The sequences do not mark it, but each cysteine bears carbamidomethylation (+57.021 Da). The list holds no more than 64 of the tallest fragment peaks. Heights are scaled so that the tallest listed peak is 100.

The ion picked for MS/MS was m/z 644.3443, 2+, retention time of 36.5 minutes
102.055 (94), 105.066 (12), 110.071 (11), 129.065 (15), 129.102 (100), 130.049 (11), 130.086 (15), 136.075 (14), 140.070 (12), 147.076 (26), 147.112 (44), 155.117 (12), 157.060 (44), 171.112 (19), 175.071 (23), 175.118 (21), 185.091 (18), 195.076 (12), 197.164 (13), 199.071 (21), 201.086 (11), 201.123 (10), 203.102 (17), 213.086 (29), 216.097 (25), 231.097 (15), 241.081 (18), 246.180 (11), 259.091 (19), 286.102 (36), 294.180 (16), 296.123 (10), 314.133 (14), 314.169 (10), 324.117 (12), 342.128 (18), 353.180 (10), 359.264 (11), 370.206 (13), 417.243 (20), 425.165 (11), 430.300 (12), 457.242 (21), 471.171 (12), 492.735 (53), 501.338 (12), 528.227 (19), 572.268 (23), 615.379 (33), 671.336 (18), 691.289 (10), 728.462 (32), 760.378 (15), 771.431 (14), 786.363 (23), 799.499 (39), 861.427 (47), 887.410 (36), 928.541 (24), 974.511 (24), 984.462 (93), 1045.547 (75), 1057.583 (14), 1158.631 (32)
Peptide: ETEEALNAALVK
Confidence in the match: 0.99
Alternative assignments: none close
Calculated monoisotopic mass: 1286.6718 Da | Error: +1.7 ppm | From protein: Myosin heavy chain, striated muscle-like isoform X1 (LOC116299520, A0A6P8IE54) | Residues: 1389-1400 | Order not fixed by the main ion series: none
Assignments:
* 102.055 = a1
* 129.102 = y1-H2O
* 130.086 = y1-NH3
* 147.112 = y1
* 203.102 = a2
* 213.086 = b2-H2O
* 231.097 = b2
* 246.180 = y2
* 314.169 = internal EAL
* 342.128 = b3-H2O
* 359.264 = y3
* 370.206 = internal ALNA
* 430.300 = y4
* 471.171 = b4-H2O
* 501.338 = y5
* 615.379 = y6
* 728.462 = y7
* 799.499 = y8
* 928.541 = y9
* 1057.583 = y10
* 1158.631 = y11

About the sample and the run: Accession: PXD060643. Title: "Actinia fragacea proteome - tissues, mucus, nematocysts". Organism: Actinia fragacea. The sample: extract: SDT buffer protein extract, trypsin digest. The digest was prepared with trypsin. Spectra were acquired on Q Exactive HF.